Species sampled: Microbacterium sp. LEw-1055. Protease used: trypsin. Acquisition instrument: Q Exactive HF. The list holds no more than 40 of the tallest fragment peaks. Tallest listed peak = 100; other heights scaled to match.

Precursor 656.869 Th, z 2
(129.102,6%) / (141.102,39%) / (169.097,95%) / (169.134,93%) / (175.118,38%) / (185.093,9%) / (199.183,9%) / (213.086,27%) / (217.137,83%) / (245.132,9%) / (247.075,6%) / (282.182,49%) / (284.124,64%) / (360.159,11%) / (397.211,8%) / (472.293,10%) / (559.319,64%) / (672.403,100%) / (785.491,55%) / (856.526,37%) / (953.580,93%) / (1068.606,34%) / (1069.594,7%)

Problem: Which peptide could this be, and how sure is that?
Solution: IMDPAIISPTVR
Conf.: 99%

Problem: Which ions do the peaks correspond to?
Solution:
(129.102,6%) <?> / (141.102,39%) <internal-PA-CO> / (169.097,95%) <internal-PA> / (169.134,93%) <?> / (175.118,38%) <y1> / (185.093,9%) <internal-SP> / (199.183,9%) <?> / (213.086,27%) <internal-DP> / (217.137,83%) <a2> / (245.132,9%) <b2> / (247.075,6%) <internal-MD> / (282.182,49%) <internal-PAI> / (284.124,64%) <internal-DPA> / (360.159,11%) <b3> / (397.211,8%) <internal-DPAI> / (472.293,10%) <y4> / (559.319,64%) <y5> / (672.403,100%) <y6> / (785.491,55%) <y7> / (856.526,37%) <y8> / (953.580,93%) <y9> / (1068.606,34%) <y10> / (1069.594,7%) <?>

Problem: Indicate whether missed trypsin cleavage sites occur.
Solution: Missed cleavages: none.